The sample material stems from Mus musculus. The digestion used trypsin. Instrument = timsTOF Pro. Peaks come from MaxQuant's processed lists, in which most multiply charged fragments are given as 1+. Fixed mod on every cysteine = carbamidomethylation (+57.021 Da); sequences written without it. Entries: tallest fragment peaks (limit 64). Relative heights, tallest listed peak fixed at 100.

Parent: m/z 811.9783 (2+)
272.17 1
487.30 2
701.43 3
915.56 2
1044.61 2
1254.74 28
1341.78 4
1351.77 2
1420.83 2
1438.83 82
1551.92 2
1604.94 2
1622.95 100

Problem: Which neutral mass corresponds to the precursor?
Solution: Evaluating 2 × (m/z − 1.00728) gives 1621.942 Da.

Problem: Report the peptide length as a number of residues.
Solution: Residue count: 14.

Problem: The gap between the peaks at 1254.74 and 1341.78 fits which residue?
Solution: Delta = 87.04; match: serine (S) (residue mass 87.03).

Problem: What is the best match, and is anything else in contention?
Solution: ALPSPIEK[hydroxyisobutyryl]TISKPR
Assignment confidence: 0.90

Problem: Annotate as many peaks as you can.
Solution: 1622.95 (p), 1438.83 (y12), 1254.74 (y10), 1341.78 (y11), 701.43 (y6), 915.56 (y7), 1044.61 (y8), 1551.92 (y13), 487.30 (y4), 272.17 (y2)

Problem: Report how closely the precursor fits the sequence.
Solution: Expected m/z 811.9774; deviation +1.1 ppm.